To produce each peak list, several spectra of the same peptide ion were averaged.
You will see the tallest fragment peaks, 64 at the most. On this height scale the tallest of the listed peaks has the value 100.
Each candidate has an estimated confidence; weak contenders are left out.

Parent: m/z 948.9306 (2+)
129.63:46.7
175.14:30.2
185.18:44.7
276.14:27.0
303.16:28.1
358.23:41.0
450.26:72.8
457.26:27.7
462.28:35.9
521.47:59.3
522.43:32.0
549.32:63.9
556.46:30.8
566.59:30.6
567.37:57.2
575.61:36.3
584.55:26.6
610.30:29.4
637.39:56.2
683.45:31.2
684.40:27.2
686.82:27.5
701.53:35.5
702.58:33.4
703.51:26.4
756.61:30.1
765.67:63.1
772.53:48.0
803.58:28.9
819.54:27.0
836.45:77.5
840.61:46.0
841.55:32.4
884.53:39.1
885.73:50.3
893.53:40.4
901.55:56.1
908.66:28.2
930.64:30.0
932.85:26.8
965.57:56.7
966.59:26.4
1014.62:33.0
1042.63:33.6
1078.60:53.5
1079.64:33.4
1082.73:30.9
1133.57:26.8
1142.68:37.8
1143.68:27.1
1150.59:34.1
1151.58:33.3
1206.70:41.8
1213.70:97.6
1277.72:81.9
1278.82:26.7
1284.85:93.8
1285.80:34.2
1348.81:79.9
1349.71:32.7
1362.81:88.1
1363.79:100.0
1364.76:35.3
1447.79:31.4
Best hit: SSQM[Oxidation]VAAQLEAQNM[Oxidation]NSR [0.99]
Explained intensity: 30%
Residues whose order the peaks leave open: S1-Q3, A11-Q12, N13-R17
Peak assignments:
mz,ion
1277.72,y(11)
1348.81,y(12)
836.45,y(7)
450.26,b(4)
549.32,b(5)
965.57,y(8)
637.39,y(5)
1078.60,y(9)
1206.70,y(10)
1079.64,y(9) 13C
1349.71,y(12) 13C
1447.79,y(13)
175.14,b(2) or y(1)
303.16,b(3)
819.54,b(8)
1278.82,y(11) 13C
966.59,y(8) 13C

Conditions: Organism: Zea mays. Peptide fragmentation: HCD. The fragment scans are low resolution (about ±0.5 m/z).